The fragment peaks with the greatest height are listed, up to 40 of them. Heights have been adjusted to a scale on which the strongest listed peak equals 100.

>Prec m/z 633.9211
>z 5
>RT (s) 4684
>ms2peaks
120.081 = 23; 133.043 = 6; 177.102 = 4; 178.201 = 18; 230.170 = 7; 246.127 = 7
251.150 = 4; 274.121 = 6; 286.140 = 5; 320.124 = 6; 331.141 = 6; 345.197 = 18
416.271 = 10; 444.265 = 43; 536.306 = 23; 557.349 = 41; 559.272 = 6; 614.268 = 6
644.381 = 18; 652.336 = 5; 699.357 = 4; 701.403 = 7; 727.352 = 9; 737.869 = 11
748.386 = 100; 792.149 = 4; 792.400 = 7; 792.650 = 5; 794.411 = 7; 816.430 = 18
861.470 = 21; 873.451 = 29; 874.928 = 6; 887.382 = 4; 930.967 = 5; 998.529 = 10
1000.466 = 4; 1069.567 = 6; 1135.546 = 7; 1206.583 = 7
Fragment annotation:
536.306 y2 +C[Carbamidomethyl]K[TMT6plex]
748.386 y4 +PD
861.470 y5 +L
998.529 y6 +H
1069.567 y7 +A
652.336 y9²⁺ +SF
737.869 y11²⁺ +GN
794.411 y12²⁺ +L
930.967 y14²⁺ +IC[Carbamidomethyl]
345.197 b1 +[TMT6plex]-D
444.265 b2 +V
557.349 b3 +L
644.381 b4 +S
701.403 b5 +G
816.430 b6 +D
873.451 b7 +G
1135.546 b9 +FD
1206.583 b10 +A
416.271 a2
792.149 p⁴⁺
246.127 IC[Carbamidomethyl]-CO internal
251.150 HL internal
274.121 IC[Carbamidomethyl] internal
286.140 DAV internal
320.124 DGF internal
331.141 C[Carbamidomethyl]LG internal
120.081 immonium F
133.043 immonium C(cam)
230.170 intact tag
792.400 p⁴⁺ 13C
792.650 p⁴⁺ 13C2
Sequences that fit: {"[TMT6plex]-DVLSGDGFDAVIC[Carbamidomethyl]LGNSFAHLPDC[Carbamidomethyl]K[TMT6plex]": "secure, 99%"}
Mods: a TMT 6/10/11-plex tag on the N-terminus, carbamidomethylation on C13, carbamidomethylation on C24 and a TMT 6/10/11-plex tag on K25; Chemical formula: C133[13C]8H219N33[15N]2O43S2; Mass error: +0.5 ppm; Backbone bonds with an ion: 18 of 24; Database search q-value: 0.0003; Taxon: Mus musculus

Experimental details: Sample: Mus musculus. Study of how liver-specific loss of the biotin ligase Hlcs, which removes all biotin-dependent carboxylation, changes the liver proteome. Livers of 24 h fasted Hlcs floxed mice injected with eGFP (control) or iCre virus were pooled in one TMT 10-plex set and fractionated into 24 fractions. Experimental condition: run type: fraction series; material: liver; genotype: Hlcs floxed; time: 24 h fasted; tmt mix: eGFP-injected control and iCre-injected Hlcs liver knockout; fraction: 9. The digestion used trypsin. Instrument used: Orbitrap Fusion Lumos. Fragmentation used: HCD.